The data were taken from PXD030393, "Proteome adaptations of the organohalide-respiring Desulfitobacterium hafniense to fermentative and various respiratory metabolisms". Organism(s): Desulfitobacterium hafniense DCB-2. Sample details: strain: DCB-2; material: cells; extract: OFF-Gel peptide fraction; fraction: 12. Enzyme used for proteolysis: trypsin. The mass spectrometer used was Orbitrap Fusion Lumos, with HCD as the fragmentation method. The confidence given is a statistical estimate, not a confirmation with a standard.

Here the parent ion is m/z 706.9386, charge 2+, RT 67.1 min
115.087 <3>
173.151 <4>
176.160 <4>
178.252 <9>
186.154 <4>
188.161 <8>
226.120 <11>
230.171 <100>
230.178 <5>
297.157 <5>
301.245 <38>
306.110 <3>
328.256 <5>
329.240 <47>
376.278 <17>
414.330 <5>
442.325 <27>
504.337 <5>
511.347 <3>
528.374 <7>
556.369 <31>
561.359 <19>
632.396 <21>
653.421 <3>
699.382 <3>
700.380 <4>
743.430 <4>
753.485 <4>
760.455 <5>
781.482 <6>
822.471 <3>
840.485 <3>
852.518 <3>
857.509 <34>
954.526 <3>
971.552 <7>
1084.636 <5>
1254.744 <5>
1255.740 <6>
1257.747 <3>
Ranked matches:
1. [TMT6plex]-VLNPQAGQK[TMT6plex]	99%
Mods: a TMT 6/10/11-plex tag on the N-terminus and a TMT 6/10/11-plex tag on K9
Formula: C57[13C]8H111N15[15N]2O17
Monoisotopic mass: 1411.8553 Da
Precursor error: +5.2 ppm
Bonds covered: 8 of 8
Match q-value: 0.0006
Order taken from the database: none
Fragment ions: 226.120 is internal PQ; 230.171 is intact tag; 297.157 is internal PQA; 301.245 is a1; 329.240 is b1; 376.278 is y1; 414.330 is a2; 442.325 is b2; 504.337 is y2; 528.374 is a3; 556.369 is b3; 561.359 is y3; 632.396 is y4; 653.421 is b4; 743.430 is y5-NH3; 753.485 is a5; 760.455 is y5; 781.482 is b5; 840.485 is y6-NH3; 852.518 is b6; 857.509 is y6; 954.526 is y7-NH3; 971.552 is y7; 1084.636 is y8